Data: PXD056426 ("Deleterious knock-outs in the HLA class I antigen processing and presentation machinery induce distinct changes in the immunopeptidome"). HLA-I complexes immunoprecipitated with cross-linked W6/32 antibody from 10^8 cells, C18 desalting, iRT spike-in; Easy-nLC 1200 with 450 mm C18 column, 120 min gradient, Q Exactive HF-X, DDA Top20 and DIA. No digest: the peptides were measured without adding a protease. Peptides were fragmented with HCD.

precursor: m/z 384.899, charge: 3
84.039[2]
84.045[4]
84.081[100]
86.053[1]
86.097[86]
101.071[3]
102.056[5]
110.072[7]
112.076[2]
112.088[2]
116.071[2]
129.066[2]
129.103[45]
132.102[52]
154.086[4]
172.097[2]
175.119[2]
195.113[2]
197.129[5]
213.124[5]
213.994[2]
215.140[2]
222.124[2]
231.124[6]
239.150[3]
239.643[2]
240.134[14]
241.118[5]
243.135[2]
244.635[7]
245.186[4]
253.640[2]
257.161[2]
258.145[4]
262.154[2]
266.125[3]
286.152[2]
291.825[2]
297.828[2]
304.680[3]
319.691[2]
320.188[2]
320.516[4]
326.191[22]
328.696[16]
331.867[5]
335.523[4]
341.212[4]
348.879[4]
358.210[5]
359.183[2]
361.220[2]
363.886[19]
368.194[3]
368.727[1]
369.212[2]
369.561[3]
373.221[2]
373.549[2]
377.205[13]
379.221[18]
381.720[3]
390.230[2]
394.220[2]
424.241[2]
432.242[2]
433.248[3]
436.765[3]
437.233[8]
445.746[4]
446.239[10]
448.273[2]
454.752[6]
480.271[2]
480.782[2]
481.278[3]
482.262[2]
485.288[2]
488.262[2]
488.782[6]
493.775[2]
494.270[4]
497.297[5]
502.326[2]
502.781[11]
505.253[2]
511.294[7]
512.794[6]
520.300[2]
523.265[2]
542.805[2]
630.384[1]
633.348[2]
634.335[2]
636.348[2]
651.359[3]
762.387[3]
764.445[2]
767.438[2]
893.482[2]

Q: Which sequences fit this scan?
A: KEKHQKELL
How sure: confident, 99%
Other candidates: none in contention

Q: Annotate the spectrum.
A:
132.10: y1
245.19: y2
502.33: y4
630.38: y5
767.44: y6
448.27: y7++
512.79: y8++
258.15: b2
262.15: b4++
651.36: b5
390.23: b6++
454.75: b7++
511.29: b8++
240.13: b2-H2O
241.12: b2-NH3
369.21: b3-NH3
253.64: b4-NH3++
633.35: b5-H2O
634.34: b5-NH3
381.72: b6-NH3++
445.75: b7-H2O++
446.24: b7-NH3++
502.78: b8-NH3++
379.22: precursor-NH3+++
394.22: int. KHQ
523.27: int. EKHQ
84.05: Imm-E-H2O
84.08: Imm-K-NH3
86.10: Imm-L/I
101.07: Imm-Q
102.06: Imm-E
110.07: Imm-H

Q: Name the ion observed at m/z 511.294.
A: Ion b8++ is the peak at m/z 511.294: the first 8 residues (KEKHQKEL), charge 2+.